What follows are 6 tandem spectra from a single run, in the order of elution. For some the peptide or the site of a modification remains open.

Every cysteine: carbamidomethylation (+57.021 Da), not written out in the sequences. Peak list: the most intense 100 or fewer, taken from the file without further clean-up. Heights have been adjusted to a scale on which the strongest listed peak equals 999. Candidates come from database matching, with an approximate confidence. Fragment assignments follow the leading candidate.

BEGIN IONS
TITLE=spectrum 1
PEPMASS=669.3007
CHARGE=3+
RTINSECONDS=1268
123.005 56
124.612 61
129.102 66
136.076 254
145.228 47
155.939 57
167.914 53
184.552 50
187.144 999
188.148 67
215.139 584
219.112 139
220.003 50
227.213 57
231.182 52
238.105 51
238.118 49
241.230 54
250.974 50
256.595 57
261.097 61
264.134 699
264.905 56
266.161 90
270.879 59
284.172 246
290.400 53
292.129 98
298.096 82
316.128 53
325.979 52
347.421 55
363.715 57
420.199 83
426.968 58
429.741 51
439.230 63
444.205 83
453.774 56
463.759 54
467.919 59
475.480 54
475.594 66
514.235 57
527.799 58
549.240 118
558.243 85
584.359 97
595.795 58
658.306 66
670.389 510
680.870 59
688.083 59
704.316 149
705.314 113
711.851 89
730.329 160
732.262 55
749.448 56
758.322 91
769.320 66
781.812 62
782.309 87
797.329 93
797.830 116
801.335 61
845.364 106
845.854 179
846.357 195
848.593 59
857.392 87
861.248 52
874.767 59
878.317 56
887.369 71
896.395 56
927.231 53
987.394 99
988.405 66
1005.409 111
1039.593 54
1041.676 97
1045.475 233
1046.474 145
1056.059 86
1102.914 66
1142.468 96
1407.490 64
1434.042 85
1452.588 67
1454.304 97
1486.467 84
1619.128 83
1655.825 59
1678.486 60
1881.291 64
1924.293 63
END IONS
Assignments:
129.102 y1-H2O
136.076 Y immonium
187.144 a2
188.148 a2 isotope
215.139 b2
266.161 y2-H2O
284.172 y2
420.199 int(PGGHA)
444.205 y3
549.240 int(PGGHAE)
704.316 y5
705.314 y5 isotope
797.329 y14++
797.830 y14++ isotope
845.854 y15++
846.357 y15++ isotope
887.369 y16-H2O++
987.394 y8-H2O
988.405 y8-H2O isotope
1005.409 y8
1142.468 y9
Leading candidate: TLTPGGHAEHDGQ[Deamidated]PYCHK
Certainty: 90%
Modifications: deamidation on Q13; Chemical formula: C85H124N26O29S; Matched intensity: 38%; Observed mass: 2004.880 Da

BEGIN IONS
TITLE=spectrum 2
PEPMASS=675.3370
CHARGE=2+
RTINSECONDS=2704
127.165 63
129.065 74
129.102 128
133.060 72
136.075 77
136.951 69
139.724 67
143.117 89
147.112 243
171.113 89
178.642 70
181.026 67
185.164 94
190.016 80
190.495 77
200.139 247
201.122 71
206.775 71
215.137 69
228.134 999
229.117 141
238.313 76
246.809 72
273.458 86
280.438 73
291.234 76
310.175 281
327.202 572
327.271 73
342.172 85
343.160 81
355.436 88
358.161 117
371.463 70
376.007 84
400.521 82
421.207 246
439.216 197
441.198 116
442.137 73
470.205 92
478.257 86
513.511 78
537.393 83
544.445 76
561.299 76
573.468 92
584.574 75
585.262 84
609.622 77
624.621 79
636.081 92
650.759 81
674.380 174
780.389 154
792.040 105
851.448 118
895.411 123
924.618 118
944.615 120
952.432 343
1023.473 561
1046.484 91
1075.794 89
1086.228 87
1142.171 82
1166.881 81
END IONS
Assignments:
129.065 int(AG)
129.102 y1-H2O
136.075 Y immonium
143.117 int(VA-CO)
147.112 y1
171.113 int(VA)
200.139 a2
201.122 int(VE-CO)
228.134 b2
229.117 int(VE)
310.175 y2
327.202 b3
343.160 int(NVE)
421.207 y3-H2O
439.216 y3
780.389 y6
895.411 y7
952.432 y8
1023.473 y9
Leading candidate: [Carbamyl]-AIVAGDQNVEYK
Certainty: 99%
Modifications: carbamylation on the N-terminus; Chemical formula: C58H92N16O21; Matched intensity: 53%; Observed mass: 1348.659 Da

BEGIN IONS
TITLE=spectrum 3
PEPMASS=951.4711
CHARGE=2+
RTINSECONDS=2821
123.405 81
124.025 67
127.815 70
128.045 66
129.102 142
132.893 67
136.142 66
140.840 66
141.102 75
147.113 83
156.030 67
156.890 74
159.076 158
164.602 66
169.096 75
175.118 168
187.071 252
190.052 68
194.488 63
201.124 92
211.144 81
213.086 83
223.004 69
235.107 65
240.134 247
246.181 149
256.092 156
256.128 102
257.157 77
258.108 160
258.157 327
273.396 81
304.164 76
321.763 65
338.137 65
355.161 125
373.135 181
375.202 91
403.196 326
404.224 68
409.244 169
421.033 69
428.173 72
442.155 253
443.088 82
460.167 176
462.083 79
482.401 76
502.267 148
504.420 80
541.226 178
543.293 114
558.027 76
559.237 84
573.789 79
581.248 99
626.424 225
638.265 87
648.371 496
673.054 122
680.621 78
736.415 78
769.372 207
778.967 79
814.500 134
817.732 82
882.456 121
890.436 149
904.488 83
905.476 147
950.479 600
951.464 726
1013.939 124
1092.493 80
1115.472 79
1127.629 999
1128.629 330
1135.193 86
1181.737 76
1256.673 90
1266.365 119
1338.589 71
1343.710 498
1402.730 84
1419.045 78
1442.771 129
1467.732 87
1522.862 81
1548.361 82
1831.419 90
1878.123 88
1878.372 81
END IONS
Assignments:
129.102 y1-H2O
147.113 y1
159.076 a2
187.071 b2
246.181 y2
256.128 int(TGP)
258.108 b3
373.135 b4
442.155 b5-H2O
460.167 b5
541.226 b6-H2O
559.237 b6
626.424 y6
814.500 y8
951.464 p++
1127.629 y11
1128.629 y11 isotope
1256.673 y12
1343.710 y13
1442.771 y14
Leading candidate: N[Deamidated]AADSVSEPSESTGPIIVK
Certainty: 99%
Modifications: deamidation on N1; Chemical formula: C80H132N20O33; Matched intensity: 39%; Observed mass: 1900.928 Da

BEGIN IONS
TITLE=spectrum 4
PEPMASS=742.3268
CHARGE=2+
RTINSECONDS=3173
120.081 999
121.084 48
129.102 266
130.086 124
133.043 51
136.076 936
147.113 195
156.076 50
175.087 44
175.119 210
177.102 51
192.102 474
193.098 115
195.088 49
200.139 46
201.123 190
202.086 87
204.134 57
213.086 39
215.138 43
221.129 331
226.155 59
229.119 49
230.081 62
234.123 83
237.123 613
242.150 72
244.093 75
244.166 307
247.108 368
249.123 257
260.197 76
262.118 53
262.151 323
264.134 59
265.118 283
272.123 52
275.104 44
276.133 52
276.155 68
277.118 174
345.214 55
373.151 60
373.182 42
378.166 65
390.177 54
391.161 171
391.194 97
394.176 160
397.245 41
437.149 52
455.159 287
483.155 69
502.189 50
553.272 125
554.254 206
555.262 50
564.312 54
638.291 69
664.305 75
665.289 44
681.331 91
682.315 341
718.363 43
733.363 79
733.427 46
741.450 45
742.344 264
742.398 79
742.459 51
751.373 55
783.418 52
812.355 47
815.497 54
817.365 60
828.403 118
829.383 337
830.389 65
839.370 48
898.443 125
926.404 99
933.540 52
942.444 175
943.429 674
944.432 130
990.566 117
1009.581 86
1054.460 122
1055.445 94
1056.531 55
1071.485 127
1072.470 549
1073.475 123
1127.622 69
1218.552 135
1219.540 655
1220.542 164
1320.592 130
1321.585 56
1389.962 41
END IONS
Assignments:
120.081 F immonium
121.084 F immonium isotope
136.076 Y immonium
175.119 y1
221.129 int(TF-CO)
234.123 int(NF-CO)
237.123 a2
244.093 int(EN)
247.108 b2-H2O
249.123 int(TF)
262.118 int(NF)
262.151 y2
265.118 b2
276.133 int(FQ)
277.118 int(FE)
373.151 int(FEN-H2O)
373.182 y3-H2O
378.166 int(TFE)
390.177 int(NFQ)
391.161 int(FEN)
391.194 y3
394.176 b3-H2O
554.254 y4
555.262 y4 isotope
664.305 y5-H2O
665.289 y5-NH3
682.315 y5
812.355 y6-NH3
829.383 y6
830.389 y6 isotope
926.404 y7-NH3
943.429 y7
944.432 y7 isotope
1054.460 y8-H2O
1055.445 y8-NH3
1072.470 y8
1073.475 y8 isotope
1219.540 y9
1220.542 y9 isotope
1320.592 y10
1321.585 y10 isotope
Leading candidate: YTFENFQYQ[Deamidated]SR
Certainty: 80%
Lower-ranked matches: YTFENFQ[Deamidated]YQSR - 20%
Same sequence; the site is what is uncertain.
Observed mass: 1482.639 Da

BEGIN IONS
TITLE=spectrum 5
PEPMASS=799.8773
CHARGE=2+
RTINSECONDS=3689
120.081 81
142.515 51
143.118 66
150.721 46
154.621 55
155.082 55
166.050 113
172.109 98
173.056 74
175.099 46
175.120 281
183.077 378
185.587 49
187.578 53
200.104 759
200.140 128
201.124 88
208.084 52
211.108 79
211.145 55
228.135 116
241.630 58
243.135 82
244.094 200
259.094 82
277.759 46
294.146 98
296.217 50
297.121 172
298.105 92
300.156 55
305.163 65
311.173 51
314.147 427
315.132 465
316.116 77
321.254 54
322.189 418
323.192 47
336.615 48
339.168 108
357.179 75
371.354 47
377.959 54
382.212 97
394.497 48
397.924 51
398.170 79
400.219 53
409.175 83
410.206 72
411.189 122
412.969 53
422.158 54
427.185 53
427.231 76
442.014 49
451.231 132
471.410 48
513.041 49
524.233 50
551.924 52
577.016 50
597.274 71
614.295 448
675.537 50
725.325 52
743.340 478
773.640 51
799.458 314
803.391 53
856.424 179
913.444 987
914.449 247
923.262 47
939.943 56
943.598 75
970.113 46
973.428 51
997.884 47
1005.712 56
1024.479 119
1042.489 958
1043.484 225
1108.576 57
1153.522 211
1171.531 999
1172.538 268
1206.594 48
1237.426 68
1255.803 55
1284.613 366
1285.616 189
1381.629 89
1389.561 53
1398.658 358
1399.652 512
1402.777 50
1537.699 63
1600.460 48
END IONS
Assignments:
120.081 F immonium
172.109 a2
175.120 y1
183.077 b2-NH3
200.104 b2
200.140 int(NL-CO)
228.135 int(NL)
243.135 int(LE)
259.094 int(EE)
297.121 b3-NH3
298.105 int(EEG-H2O)
300.156 int(EGI)
305.163 y2-NH3
314.147 b3
316.116 int(EEG)
322.189 y2
323.192 y2 isotope
339.168 int(NLE-H2O)
357.179 int(NLE)
410.206 b4-NH3
422.158 int(EYE)
427.231 b4
451.231 y3
597.274 y4-NH3
614.295 y4
725.325 y5-H2O
743.340 y5
856.424 y6
913.444 y7
914.449 y7 isotope
1024.479 y8-H2O
1042.489 y8
1043.484 y8 isotope
1153.522 y9-H2O
1171.531 y9
1172.538 y9 isotope
1284.613 y10
1285.616 y10 isotope
1381.629 y11-NH3
1398.658 y11
1399.652 y11 isotope
Leading candidate: AQNLEEGIEYEFR selected as M+1
Certainty: 90%
Modifications: none; Chemical formula: C70H104N18O25; Matched intensity: 71%; Observed mass: 1597.740 Da (M+1 peak)

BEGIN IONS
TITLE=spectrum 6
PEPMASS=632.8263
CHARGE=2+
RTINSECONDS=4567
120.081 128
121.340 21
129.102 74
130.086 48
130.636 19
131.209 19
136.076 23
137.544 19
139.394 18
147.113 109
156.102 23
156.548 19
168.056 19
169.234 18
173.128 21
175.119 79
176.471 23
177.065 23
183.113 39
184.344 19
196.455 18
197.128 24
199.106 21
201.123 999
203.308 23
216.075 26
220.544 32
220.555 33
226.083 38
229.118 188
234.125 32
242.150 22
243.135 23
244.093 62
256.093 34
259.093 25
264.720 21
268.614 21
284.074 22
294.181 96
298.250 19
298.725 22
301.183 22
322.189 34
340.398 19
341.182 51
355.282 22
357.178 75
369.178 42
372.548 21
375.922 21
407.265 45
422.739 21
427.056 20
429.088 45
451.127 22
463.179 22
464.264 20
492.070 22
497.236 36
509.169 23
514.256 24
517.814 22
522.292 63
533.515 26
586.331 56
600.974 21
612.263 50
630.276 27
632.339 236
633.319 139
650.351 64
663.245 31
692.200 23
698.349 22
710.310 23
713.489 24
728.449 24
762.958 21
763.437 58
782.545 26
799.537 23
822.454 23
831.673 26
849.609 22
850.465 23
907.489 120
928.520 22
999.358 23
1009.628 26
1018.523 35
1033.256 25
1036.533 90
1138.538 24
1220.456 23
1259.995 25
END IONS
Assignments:
120.081 F immonium
129.102 y1-H2O
130.086 y1-NH3
147.113 y1
201.123 a2
229.118 b2
242.150 int(LQ)
243.135 int(IQ[Deamidated])
244.093 int(QD)
294.181 y2
357.178 int(LQD)
407.265 y3
522.292 y4
650.351 y5
763.437 y6
850.465 y7
907.489 y8
1018.523 y9-H2O
1036.533 y9
Leading candidate: DIQ[Deamidated]GSLQDIFK
Certainty: 95%
Lower-ranked matches: DIQGSLQDIFK selected as M+1 - 5%
The extra dalton could be deamidation or an isotope peak.
Modifications: deamidation on Q3; Chemical formula: C56H89N13O20; Matched intensity: 50%; Observed mass: 1263.638 Da

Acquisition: Organism of origin: Homo sapiens. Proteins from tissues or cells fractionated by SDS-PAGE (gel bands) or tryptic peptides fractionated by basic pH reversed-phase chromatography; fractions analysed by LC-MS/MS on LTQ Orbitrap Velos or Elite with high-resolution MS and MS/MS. Recorded for this sample: clinical group: histologically normal; time: adult; material: heart; extract: basic reversed-phase peptide fractionation; method: basic reversed-phase fractionation, LTQ Orbitrap Elite; fraction: 11. The sample was digested using trypsin. Fragmentation = HCD.